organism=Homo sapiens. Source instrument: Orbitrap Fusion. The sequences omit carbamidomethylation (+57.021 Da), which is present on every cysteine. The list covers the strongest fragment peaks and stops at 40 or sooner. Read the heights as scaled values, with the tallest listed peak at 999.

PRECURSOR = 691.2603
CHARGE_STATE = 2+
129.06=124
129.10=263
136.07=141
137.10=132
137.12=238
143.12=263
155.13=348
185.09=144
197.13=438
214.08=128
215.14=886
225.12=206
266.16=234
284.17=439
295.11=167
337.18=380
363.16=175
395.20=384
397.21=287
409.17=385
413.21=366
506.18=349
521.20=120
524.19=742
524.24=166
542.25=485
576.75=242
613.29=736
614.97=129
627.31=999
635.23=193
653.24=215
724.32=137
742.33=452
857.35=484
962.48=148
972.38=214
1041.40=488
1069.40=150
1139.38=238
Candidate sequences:
#1 EIS[Phospho]DDEAEEEK[Label:13C(6)15N(2)] (prob. 99%)
Elemental formula: C45[13C]6H81N10[15N]2O30P | Calculated mass: 1380.5061 Da | Mass error: -0.0 ppm | Share of listed intensity explained: 52% | Cleavages seen: 9 of 10 | Precursor neutral mass: 1380.506 Da | Residues whose order the peaks leave open: E1-I2
Peak annotations:
| m/z | ion |
|---|---|
| 155.13 | y_1 +K[Label:13C(6)15N(2)] |
| 284.17 | y_2 +E |
| 413.21 | y_3 +E |
| 542.25 | y_4 +E |
| 613.29 | y_5 +A |
| 742.33 | y_6 +E |
| 857.35 | y_7 +D |
| 972.38 | y_8 +D |
| 1139.38 | y_9 +S[Phospho] |
| 137.12 | y_1-H2O |
| 266.16 | y_2-H2O |
| 395.20 | y_3-H2O |
| 524.24 | y_4-H2O |
| 724.32 | y_6-H2O |
| 1041.40 | y_9-H3PO4 |
| 521.20 | y_9-H3PO4++ |
| 225.12 | b_2-H2O |
| 215.14 | a_2 |